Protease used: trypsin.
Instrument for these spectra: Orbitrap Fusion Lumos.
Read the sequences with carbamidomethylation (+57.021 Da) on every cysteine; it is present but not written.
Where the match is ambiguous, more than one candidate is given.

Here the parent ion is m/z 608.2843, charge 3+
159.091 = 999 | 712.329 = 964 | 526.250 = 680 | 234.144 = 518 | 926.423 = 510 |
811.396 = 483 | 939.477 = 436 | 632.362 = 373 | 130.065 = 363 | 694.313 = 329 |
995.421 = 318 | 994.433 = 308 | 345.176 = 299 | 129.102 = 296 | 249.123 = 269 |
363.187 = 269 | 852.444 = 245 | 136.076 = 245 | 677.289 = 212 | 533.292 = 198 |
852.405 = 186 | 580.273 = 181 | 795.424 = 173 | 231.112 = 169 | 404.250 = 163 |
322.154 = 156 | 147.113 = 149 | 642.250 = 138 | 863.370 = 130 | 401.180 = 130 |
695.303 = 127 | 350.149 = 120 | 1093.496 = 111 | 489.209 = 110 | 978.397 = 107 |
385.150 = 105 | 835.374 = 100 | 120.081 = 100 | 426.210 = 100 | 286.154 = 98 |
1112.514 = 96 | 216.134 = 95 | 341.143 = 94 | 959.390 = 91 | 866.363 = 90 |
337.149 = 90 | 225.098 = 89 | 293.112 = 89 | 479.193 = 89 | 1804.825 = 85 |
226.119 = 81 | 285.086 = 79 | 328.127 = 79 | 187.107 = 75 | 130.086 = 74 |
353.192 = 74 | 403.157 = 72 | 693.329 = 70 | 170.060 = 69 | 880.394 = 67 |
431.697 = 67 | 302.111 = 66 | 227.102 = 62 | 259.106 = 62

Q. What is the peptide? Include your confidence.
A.
1. QNKPENWDVWYESK, confident, 99%

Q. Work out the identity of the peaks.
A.
y1	147.113
y2	234.144
y3	363.187
y4	526.250
y5	712.329
y6	811.396
y7	926.423
y1-H2O	129.102
y1-NH3	130.086
y2-H2O	216.134
y3-H2O	345.176
y5-NH3	695.303
b2-H2O	225.098
b3-H2O	353.192
b4-NH3^2	226.119
b5-NH3	580.273
b6-H2O	693.329
b6-NH3	694.313
b7-NH3	880.394
b8-H2O	994.433
b8-NH3	995.421
b9-H2O	1093.496
int. PE	227.102
int. VW	286.154
int. YE	293.112
int. WD	302.111
int. WY-CO	322.154
int. PEN	341.143
int. WY	350.149
int. WDV	401.180
int. WYE	479.193
int. PENWD	642.250
Imm-Y	136.076
Imm-W	159.091

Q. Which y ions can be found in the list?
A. y1, y2, y3, y4, y5, y6 and y7.